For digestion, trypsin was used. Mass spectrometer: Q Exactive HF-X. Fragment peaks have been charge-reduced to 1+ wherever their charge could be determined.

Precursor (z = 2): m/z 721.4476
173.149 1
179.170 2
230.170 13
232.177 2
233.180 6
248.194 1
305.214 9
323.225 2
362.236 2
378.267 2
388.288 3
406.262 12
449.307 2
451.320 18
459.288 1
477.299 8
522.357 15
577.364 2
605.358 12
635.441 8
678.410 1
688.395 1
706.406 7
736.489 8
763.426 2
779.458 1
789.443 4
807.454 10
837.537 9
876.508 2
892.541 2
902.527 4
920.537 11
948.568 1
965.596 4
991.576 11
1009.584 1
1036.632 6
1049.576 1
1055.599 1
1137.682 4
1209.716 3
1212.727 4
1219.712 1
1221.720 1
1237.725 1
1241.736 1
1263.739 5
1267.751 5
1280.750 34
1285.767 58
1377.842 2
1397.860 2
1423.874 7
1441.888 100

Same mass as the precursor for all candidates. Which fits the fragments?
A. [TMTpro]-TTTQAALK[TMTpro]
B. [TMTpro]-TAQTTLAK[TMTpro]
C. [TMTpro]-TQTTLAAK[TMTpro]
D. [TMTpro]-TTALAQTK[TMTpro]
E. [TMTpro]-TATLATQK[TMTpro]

[TMTpro]-TAQTTLAK[TMTpro], candidate B. Matched b and y ions stand at 6 for A, 14 for B, 6 for C, 4 for D and 6 for E.

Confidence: confident
Interpreted peaks:
- tag ion, 305.214
- a1, 378.267
- b1, 406.262
- a2, 449.307
- y1, 451.320
- b2-H2O, 459.288
- b2, 477.299
- y2, 522.357
- a3, 577.364
- b3, 605.358
- y3, 635.441
- a4, 678.410
- b4-H2O, 688.395
- b4, 706.406
- y4, 736.489
- a5, 779.458
- b5-H2O, 789.443
- b5, 807.454
- y5, 837.537
- a6, 892.541
- b6-H2O, 902.527
- b6, 920.537
- y6-NH3, 948.568
- y6, 965.596
- b7, 991.576
- y7, 1036.632
- parent, 1441.888